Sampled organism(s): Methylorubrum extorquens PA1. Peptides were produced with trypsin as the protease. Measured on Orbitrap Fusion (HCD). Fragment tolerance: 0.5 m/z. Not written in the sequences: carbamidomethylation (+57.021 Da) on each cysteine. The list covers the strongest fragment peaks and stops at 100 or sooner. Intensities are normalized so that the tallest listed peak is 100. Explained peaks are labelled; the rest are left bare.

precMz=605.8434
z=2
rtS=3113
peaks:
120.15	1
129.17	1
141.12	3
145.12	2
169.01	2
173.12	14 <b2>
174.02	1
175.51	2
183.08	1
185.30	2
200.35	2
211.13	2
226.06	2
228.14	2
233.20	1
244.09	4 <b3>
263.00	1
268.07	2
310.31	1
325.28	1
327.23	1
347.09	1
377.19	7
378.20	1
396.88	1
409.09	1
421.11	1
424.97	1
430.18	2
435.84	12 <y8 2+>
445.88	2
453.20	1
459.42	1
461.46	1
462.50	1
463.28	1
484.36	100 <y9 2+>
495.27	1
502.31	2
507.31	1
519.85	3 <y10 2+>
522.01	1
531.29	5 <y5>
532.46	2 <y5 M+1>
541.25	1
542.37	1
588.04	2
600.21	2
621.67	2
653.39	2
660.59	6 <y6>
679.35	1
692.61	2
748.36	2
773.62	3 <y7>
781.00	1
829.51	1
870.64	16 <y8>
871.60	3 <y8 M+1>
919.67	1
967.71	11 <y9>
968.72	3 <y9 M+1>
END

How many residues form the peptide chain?
The peptide has 12 residues.

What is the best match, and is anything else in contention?
1. TAAPPLEAIATR: confident, 99%

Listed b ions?
b2 and b3.

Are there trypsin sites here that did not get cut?
No missed sites.